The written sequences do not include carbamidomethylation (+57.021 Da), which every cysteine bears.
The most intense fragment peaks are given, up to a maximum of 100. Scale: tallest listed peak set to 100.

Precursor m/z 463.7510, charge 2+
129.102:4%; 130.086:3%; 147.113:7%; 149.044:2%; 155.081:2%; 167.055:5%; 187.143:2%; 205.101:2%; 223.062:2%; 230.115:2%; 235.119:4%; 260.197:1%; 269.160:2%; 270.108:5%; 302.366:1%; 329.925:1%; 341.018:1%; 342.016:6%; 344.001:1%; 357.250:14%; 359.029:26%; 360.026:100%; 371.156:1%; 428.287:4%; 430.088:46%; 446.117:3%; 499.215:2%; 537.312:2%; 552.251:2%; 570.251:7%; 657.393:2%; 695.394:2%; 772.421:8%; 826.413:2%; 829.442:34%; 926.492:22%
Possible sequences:
* PGDTQAPLK	firm, 99%
Modified residues: none
Formula: C40H67N11O14
Precursor error: +0.6 ppm
Matched intensity: 35%
Backbone bonds with an ion: 8 of 8
From protein: Succinate dehydrogenase [ubiquinone] flavoprotein subunit, mitochondrial (LOC113493067, A0A7E5VEH7)
Location: 469-477
Taxon: Trichoplusia ni
Annotation:
147.113 y1
260.197 y2
357.250 y3
428.287 y4
657.393 y6
772.421 y7
829.442 y8
155.081 b2
270.108 b3
371.156 b4
499.215 b5
570.251 b6
129.102 y1-18
130.086 y1-17
926.492 precursor

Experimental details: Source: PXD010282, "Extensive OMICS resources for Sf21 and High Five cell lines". The study's record names Spodoptera frugiperda and Trichoplusia ni. The sample: strain: High Five; material: cells; extract: tryptic peptides, high pH reversed-phase prefractionated; method: MaxQuant Andromeda peak list, HCD FTMS. The peptides result from digestion with trypsin. Where isotope peaks gave a fragment's charge, it was converted to its singly charged m/z.